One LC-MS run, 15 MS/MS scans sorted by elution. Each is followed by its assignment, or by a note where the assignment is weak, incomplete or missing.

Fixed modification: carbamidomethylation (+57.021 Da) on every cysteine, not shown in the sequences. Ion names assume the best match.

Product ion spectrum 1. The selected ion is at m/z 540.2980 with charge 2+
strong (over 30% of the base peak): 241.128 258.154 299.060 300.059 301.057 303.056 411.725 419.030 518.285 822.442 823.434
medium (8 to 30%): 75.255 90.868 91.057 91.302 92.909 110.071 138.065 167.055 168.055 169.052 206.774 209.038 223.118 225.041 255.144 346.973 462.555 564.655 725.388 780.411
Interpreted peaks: 241.128 is b2-17; 255.144 is y2-17; 258.154 is b2; 411.725 is y8^2; 725.388 is y7; 822.442 is y8
Best candidate: TRPPSTPAPR
Assignment confidence: low

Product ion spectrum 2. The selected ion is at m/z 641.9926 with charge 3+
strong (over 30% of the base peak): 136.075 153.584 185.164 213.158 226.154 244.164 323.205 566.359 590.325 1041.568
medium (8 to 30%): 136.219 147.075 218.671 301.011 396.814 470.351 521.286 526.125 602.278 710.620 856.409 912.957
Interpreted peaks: 136.075 is imm. Y; 185.164 is a2; 213.158 is b2; 226.154 is y2-18; 244.164 is y2; 323.205 is int(PPK); 566.359 is y5; 856.409 is y16^2; 912.957 is y17^2
Best candidate: VLYSSTHAAGPNCPPKPK
Assignment confidence: low

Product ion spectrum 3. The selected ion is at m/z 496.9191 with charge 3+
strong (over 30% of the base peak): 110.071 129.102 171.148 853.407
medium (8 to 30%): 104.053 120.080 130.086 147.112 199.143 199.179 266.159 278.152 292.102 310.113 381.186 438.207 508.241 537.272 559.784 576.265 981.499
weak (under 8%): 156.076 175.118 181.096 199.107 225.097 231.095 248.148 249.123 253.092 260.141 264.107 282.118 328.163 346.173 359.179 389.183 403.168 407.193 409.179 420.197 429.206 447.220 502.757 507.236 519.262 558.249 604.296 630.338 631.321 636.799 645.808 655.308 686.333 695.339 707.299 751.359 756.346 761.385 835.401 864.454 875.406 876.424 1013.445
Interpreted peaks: 104.053 is imm. M; 110.071 is imm. H; 120.080 is imm. F; 129.102 is y1-18; 130.086 is y1-17; 147.112 is y1; 171.148 is a2; 181.096 is int(PT-18); 199.107 is int(PT); 199.143 is b2; 225.097 is int(DH-28); 231.095 is int(TE); 249.123 is int(TF); 253.092 is int(DH); 260.141 is y2-18; 266.159 is int(HK); 278.152 is y2; 310.113 is int(GDH); 328.163 is int(PTF-18); 346.173 is int(PTF); 381.186 is int(DHK); 389.183 is y3-18; 407.193 is y3; 409.179 is int(VGDH); 438.207 is int(GDHK); 447.220 is int(PTFT); 508.241 is y4; 559.784 is y9^2; 576.265 is int(PTFTE); 636.799 is y11-18^2; 645.808 is y11^2; 655.308 is y5; 686.333 is y12-18^2; 695.339 is y12^2; 707.299 is int(PTFTEM); 835.401 is y7-18; 853.407 is y7
Best candidate: VVGDHKPTFTEMK
Assignment confidence: high
Modifications: none | Calculated monoisotopic mass: 1487.7442 Da | Share of listed intensity explained: 80% | Cleavages seen: 9 of 12 | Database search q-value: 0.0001 | Protein match: Putative regulatory protein FmdB zinc ribbon domain-containing protein (NITMOv2_1099, A0A0K2G9B5) | Protein positions: 49-61 | Stretches of unproven order: G3-D4, H5-K6, P7-T8

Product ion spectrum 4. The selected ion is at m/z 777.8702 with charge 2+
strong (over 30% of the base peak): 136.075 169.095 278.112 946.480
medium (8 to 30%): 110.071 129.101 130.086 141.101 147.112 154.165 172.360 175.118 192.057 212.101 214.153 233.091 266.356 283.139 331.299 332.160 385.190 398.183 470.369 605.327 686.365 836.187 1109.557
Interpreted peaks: 110.071 is imm. H; 129.101 is y1-18; 130.086 is y1-17; 136.075 is imm. Y; 141.101 is int(PA-28); 147.112 is y1; 169.095 is int(PA); 212.101 is int(NP); 278.112 is b2; 283.139 is int(NPA); 332.160 is y3-17; 398.183 is int(PYH); 686.365 is y6; 946.480 is y8; 1109.557 is y9
Best candidate: YNPAYPYHVTMAK
Assignment confidence: fairly high
Modifications: none | Calculated monoisotopic mass: 1553.7337 Da | Share of listed intensity explained: 71% | Cleavages seen: 5 of 12 | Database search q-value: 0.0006 | Stretches of unproven order: Y1-N2, P3-A4, P6-Y7, H8-A12

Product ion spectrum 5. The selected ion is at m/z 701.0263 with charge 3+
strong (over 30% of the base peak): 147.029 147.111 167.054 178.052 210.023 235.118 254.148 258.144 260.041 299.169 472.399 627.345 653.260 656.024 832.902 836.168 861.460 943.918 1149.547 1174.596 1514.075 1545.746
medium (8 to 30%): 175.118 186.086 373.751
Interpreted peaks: 147.111 is y1; 186.086 is b2; 258.144 is int(ASV); 299.169 is b3; 627.345 is y5; 861.460 is y7; 1545.746 is y13
Best candidate: QGLASVEKDPSQPHFGYIK
Assignment confidence: fairly high
Modifications: none | Calculated monoisotopic mass: 2100.0640 Da | Share of listed intensity explained: 32% | Cleavages seen: 6 of 18 | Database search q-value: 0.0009 | Protein match: Tll0287-like domain-containing protein (NITMOv2_1038, A0A0K2G9E0) | Protein positions: 127-145 | Stretches of unproven order: Q1-G2, A4-V6, E7-Q12, P13-H14, F15-I18

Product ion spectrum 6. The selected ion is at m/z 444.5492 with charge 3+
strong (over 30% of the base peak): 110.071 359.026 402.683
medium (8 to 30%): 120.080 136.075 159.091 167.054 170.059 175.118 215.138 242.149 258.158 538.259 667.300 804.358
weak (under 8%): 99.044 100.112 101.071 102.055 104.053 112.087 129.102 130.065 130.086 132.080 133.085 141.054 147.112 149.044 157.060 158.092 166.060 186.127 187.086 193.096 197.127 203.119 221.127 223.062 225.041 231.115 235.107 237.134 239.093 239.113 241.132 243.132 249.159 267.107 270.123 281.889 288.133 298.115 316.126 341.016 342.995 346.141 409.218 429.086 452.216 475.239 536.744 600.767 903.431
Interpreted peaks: 102.055 is imm. E; 110.071 is imm. H; 112.087 is imm. R-17; 120.080 is imm. F; 158.092 is y1-17; 159.091 is imm. W; 175.118 is y1; 215.138 is a2; 243.132 is b2; 402.683 is y6^2; 409.218 is y3; 452.216 is y7^2; 536.744 is y8-17^2; 538.259 is y4; 600.767 is y9-18^2; 667.300 is y5; 804.358 is y6; 903.431 is y7
Best candidate: LEWVHEEFSR
Assignment confidence: high
Modifications: none | Calculated monoisotopic mass: 1330.6306 Da | Share of listed intensity explained: 39% | Cleavages seen: 7 of 9 | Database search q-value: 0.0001 | Protein match: Ribonuclease D (rnd, A0A0K2GC38) | Protein positions: 181-190 | Stretches of unproven order: L1-E2, F8-S9

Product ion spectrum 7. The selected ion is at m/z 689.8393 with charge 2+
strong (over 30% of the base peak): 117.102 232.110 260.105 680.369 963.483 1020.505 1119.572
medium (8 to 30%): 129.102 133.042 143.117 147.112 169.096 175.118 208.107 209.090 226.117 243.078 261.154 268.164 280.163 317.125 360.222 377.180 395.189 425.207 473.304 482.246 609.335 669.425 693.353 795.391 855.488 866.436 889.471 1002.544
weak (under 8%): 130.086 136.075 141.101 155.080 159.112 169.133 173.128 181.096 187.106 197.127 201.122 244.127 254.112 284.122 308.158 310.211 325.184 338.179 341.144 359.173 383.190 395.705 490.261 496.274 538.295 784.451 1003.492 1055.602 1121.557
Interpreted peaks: 133.042 is imm. C(cam); 136.075 is imm. Y; 141.101 is int(PA-28); 155.080 is int(GP); 169.096 is int(PA); 173.128 is int(LS-28); 175.118 is y1; 201.122 is int(LS); 232.110 is a2; 260.105 is b2; 284.122 is int(PAD); 317.125 is int(CVG); 338.179 is y2; 341.144 is int(GPAD); 359.173 is b3; 482.246 is y9^2; 538.295 is y4; 609.335 is y5; 680.369 is y6; 795.391 is y7; 866.436 is y8; 963.483 is y9; 1020.505 is y10; 1119.572 is y11
Best candidate: VCVGPADAALSYR
Assignment confidence: high
Modifications: only the fixed ones | Calculated monoisotopic mass: 1377.6711 Da | Share of listed intensity explained: 54% | Cleavages seen: 10 of 12 | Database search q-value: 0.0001 | Protein match: Biotin carboxylase (accC, A0A0K2GCB2) | Protein positions: 49-61 | Stretches of unproven order: V1-C2, L10-S11
Looks chimeric with: QPVSLADPVLVNK, 2+, precursor 690.39. Ions: 147.112 is y1; 226.117 is b2; 261.154 is y2; 325.184 is b3; 360.222 is y3; 473.304 is y4; 669.425 is y6; 784.451 is y7; 855.488 is y8; 1055.602 is y10

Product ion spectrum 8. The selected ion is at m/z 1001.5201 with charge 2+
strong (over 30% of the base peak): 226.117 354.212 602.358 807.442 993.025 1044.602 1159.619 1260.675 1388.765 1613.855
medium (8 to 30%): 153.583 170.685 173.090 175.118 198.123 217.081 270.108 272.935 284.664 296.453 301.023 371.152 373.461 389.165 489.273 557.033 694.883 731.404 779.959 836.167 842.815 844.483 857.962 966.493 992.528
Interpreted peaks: 173.090 is b2; 175.118 is y1; 198.123 is int(PQ-28); 217.081 is int(TD); 226.117 is int(PQ); 270.108 is b3-18; 354.212 is int(PQK); 371.152 is b4-18; 389.165 is b4; 489.273 is y4; 602.358 is y5; 694.883 is y12^2; 731.404 is y6; 807.442 is y14^2; 844.483 is y7; 857.962 is y15^2; 992.528 is prec-18^2; 1044.602 is y9; 1159.619 is y10; 1260.675 is y11; 1388.765 is y12; 1613.855 is y14
Best candidate: ATDTPQKTDSLIELTVNR
Assignment confidence: high
Modifications: none | Calculated monoisotopic mass: 2001.0378 Da | Share of listed intensity explained: 79% | Cleavages seen: 12 of 17 | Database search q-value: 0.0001 | Protein match: BFN domain-containing protein (NITMOv2_1763, A0A0K2GB60) | Protein positions: 2-19 | Stretches of unproven order: A1-T2, P5-Q6, S10-L11, T15-N17

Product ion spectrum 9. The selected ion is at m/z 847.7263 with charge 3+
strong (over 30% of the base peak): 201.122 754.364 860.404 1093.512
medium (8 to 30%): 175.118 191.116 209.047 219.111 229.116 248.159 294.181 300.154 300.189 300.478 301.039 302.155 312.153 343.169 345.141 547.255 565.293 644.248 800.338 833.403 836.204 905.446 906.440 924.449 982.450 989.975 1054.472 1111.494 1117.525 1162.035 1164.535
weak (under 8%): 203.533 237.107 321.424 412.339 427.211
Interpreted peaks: 175.118 is y1; 191.116 is a2; 219.111 is b2; 237.107 is y3-17^2; 343.169 is y6-18^2; 345.141 is int(TNE); 754.364 is y13^2; 860.404 is y15^2; 905.446 is y8; 924.449 is y16^2; 982.450 is b18-17^2; 989.975 is y17^2; 1117.525 is y10; 1162.035 is y20^2
Best candidate: AFTNEMKPDAYRPDTTAAAWER
Assignment confidence: fairly high
Modifications: none | Calculated monoisotopic mass: 2540.1754 Da | Share of listed intensity explained: 46% | Cleavages seen: 8 of 21 | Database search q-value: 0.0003 | Protein match: Putative Carboxymethylenebutenolidase (NITMOv2_2241, A0A0K2GDG4) | Protein positions: 233-254 | Stretches of unproven order: A1-F2, T3-E5, P8-D9, A10-R12, P13-D14, T15-E21

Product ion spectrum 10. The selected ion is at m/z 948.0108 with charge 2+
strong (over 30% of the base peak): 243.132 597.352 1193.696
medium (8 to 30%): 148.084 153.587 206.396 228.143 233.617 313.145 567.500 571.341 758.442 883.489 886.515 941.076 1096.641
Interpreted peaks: 243.132 is b2; 597.352 is y11^2; 758.442 is y7; 886.515 is y8; 1096.641 is y10; 1193.696 is y11
Best candidate: IEVSSGEPPIQVSQAVVR
Assignment confidence: fairly high
Modifications: none | Calculated monoisotopic mass: 1894.0160 Da | Share of listed intensity explained: 71% | Cleavages seen: 5 of 17 | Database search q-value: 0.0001 | Protein match: PilZ domain-containing protein (NITMOv2_3245, A0A0K2GFA4) | Protein positions: 58-75 | Stretches of unproven order: I1-E2, V3-E7, P9-I10, V12-R18

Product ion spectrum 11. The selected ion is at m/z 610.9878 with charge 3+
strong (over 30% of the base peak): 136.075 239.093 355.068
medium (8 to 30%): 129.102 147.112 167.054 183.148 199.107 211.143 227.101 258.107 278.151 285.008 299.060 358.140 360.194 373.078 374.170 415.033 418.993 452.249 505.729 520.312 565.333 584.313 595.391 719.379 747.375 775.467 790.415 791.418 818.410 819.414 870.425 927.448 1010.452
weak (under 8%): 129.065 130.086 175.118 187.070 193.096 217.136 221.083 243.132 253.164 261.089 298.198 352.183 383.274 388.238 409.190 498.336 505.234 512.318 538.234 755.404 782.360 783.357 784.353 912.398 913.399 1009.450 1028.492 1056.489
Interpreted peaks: 129.102 is y1-18; 130.086 is y1-17; 147.112 is y1; 253.164 is b2-17; 383.274 is b3; 388.238 is y7^2; 452.249 is y4; 512.318 is b4; 565.333 is y5; 755.404 is b7; 775.467 is y7; 870.425 is b8; 927.448 is b9; 1028.492 is a10; 1056.489 is b10
Best candidate: RLLEEGGDGEPLIGFTK
Assignment confidence: fairly high
Modifications: none | Calculated monoisotopic mass: 1829.9523 Da | Share of listed intensity explained: 17% | Cleavages seen: 9 of 16 | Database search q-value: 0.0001 | Protein match: Beta sliding clamp (dnaN, A0A0K2G663) | Protein positions: 213-229 | Stretches of unproven order: R1-L3, E5-G7, P11-L12, G14-T16

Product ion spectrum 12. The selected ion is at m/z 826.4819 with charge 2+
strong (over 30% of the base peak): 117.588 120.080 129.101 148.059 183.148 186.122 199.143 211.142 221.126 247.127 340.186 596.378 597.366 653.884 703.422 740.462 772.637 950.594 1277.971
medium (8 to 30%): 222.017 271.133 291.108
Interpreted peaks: 148.059 is y1; 247.127 is y2; 340.186 is int(PIE); 653.884 is b12^2; 703.422 is b13^2; 740.462 is b7; 950.594 is b9
Best candidate: KKGVLVDPIELNVVE
Assignment confidence: fairly high
Modifications: none | Calculated monoisotopic mass: 1650.9556 Da | Share of listed intensity explained: 40% | Cleavages seen: 5 of 14 | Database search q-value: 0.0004 | Protein match: NIL domain-containing protein (NITMOv2_2401, A0A0K2GCX8) | Protein positions: 65-79 | Stretches of unproven order: K1-D7, P8-I9, E10-N12

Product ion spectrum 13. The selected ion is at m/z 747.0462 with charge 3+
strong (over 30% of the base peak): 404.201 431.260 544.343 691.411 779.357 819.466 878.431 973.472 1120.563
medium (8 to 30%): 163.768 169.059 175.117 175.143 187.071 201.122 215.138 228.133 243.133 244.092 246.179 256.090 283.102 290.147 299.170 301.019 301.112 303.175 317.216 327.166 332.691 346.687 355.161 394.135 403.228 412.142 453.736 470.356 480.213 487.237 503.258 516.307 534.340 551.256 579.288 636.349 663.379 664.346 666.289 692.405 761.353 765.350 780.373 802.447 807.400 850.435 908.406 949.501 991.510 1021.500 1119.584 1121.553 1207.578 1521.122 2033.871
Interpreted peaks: 175.117 is y1; 201.122 is b2; 303.175 is y2; 761.353 is y6; 908.406 is y7; 1021.500 is y8; 1119.584 is b10; 1120.563 is y9
Best candidate: ISPQHVETNIVIFDVEDQR
Assignment confidence: fairly high
Modifications: none | Calculated monoisotopic mass: 2238.1281 Da | Share of listed intensity explained: 10% | Cleavages seen: 7 of 18 | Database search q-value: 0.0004 | Protein match: L-allo-threonine aldolase (ltaA, A0A0K2GAZ3) | Protein positions: 274-292 | Stretches of unproven order: I1-S2, P3-I10, D14-D17

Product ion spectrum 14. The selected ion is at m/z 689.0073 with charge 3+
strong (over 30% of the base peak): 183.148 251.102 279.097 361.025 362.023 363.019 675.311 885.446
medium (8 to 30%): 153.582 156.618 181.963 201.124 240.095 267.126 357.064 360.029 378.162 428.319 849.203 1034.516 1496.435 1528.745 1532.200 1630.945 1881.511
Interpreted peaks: 201.124 is int(IS); 251.102 is a2; 279.097 is b2; 378.162 is b3; 675.311 is y6; 885.446 is y8
Best candidate: DYVSESTISVVPIPNDAMK
Assignment confidence: low

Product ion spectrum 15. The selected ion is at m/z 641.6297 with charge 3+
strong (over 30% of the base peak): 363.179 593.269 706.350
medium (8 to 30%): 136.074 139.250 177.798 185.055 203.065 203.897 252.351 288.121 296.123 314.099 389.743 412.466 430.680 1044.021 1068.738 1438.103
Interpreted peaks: 185.055 is b2-18; 203.065 is b2; 288.121 is int(SEA); 314.099 is b3-18; 363.179 is y3; 593.269 is y5; 706.350 is y6
Best candidate: DSEAGVMPSETLLTEMGR
Assignment confidence: low

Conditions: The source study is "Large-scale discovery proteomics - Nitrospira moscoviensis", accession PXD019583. Taxon: Nitrospira moscoviensis. The peptides come from proteins digested with trypsin. The mass spectrometer was Q Exactive.